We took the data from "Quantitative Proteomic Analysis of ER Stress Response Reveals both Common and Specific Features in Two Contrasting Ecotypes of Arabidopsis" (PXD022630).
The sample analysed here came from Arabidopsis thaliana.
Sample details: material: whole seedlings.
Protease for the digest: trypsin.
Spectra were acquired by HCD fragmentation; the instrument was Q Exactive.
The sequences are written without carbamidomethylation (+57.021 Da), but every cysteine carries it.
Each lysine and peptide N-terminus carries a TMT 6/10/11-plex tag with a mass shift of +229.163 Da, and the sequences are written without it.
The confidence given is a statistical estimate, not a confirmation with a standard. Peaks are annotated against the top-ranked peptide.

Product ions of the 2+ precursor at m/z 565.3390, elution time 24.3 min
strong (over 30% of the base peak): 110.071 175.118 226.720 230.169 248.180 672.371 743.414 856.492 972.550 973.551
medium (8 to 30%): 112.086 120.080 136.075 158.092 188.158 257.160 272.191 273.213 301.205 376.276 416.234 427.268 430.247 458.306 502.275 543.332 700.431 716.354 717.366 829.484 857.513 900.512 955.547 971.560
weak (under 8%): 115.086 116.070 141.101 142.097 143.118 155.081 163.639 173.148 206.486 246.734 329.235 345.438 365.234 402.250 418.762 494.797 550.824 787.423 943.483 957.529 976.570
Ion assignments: 175.118 is y1 +R; 458.306 is y4 +ALV; 700.431 is y6 +IE; 301.205 is b1 +A; 430.247 is b2 +E; 543.332 is b3 +I; 672.371 is b4 +E; 743.414 is b5 +A; 856.492 is b6 +L; 158.092 is y1-NH3; 257.160 is y2-NH3; 273.213 is a1; 402.250 is a2; 112.086 is Imm-R-NH3; 230.169 is tag ion
Top hit: AEIEALVR
Estimated confidence: 99%
Molecular formula: C47[13C]4H89N12[15N]O15
Precursor error: -6.3 ppm
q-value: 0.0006
Order not shown by the fragments: none